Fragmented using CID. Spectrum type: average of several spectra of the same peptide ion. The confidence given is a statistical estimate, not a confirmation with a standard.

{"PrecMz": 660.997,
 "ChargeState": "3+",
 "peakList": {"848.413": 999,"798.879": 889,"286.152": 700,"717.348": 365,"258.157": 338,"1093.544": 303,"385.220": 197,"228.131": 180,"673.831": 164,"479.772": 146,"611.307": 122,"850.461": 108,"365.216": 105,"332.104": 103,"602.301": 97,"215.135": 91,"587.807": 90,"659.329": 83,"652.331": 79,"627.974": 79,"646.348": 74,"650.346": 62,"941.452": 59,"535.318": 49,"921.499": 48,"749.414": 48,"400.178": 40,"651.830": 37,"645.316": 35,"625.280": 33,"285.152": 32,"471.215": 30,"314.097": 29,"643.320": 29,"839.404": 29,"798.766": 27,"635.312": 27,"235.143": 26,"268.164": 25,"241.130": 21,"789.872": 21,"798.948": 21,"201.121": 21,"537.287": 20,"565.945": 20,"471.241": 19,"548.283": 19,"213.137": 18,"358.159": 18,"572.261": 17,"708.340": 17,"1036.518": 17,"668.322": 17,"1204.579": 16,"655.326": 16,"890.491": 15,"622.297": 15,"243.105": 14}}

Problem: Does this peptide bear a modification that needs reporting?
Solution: No modifications to list.

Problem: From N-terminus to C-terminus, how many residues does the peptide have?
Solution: Peptide length = 18 residues.

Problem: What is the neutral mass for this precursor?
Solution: 1979.969 Da, obtained as 3 × (m/z − 1.00728).

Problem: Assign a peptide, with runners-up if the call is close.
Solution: {"VWVYSGDTDGRVPVTSSR": "almost certain"}

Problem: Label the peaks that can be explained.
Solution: y16++ 848.413; y15++ 798.879; b2 286.152; y14++ 717.348; a2 258.157; b3 385.220; y13++ 673.831; y9++ 479.772; int(DTD) 332.104; y11++ 587.807; y17+++ 627.974; y6 646.348; y17++ 941.452; y12++ 645.316; int(DTD-H2O) 314.097; y16-H2O++ 839.404; b5 635.312; y15-H2O++ 789.872; int(VT) 201.121; y10++ 537.287; y16+++ 565.945; b4 548.283; b12++ 668.322